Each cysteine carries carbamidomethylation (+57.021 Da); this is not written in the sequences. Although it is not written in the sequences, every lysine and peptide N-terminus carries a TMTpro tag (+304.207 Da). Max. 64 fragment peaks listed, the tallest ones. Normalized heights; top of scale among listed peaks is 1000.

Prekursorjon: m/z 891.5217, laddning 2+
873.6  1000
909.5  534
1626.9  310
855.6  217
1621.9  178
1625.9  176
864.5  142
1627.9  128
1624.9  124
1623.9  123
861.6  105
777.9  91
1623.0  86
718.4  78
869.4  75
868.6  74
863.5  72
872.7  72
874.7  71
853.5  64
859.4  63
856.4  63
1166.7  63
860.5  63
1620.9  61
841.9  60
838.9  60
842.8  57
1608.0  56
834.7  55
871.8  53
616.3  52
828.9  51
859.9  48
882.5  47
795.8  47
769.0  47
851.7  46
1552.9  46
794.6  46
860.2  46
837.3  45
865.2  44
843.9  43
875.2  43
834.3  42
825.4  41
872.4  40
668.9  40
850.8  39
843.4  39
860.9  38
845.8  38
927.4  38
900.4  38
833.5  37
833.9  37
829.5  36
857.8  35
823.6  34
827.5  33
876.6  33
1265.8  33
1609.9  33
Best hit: GKDQEVAVTAR - confident, 99%
Modified residues: only the fixed ones
Molecular formula: C64[13C]14H134N18[15N]4O24
Precursor mass error: -0.2 ppm
Backbone bonds with an ion: 5 of 10
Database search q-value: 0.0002
From protein: Zinc carboxypeptidase (KY5_1872c, A0A291Q522)
Position in protein: 470-480
Organism: Streptomyces formicae
Measured neutral mass: 1781.029 Da
Order not fixed by the main ion series: G1-K2, Q4-E5, A7-A10
Fragment annotation:
y(6)	616.3
y(8) +QE	873.6
b(2) +GK	794.6
b(3) +D	909.5
b(5) +QE	1166.7
b(6) +V	1265.8
b(10)	1608.0
y(8)-H2O	855.6
y(8) isotope	874.7

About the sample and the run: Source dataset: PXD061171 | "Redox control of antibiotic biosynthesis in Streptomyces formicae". Biological source: Streptomyces formicae. Sample details: material: whole-cell biomass; medium: SFM agar; time: 5 days growth. Protein digestion was performed with trypsin. The fragmentation method was CID, and the measurements were made on Orbitrap Eclipse. Expect fragment mass errors of up to 0.5 m/z.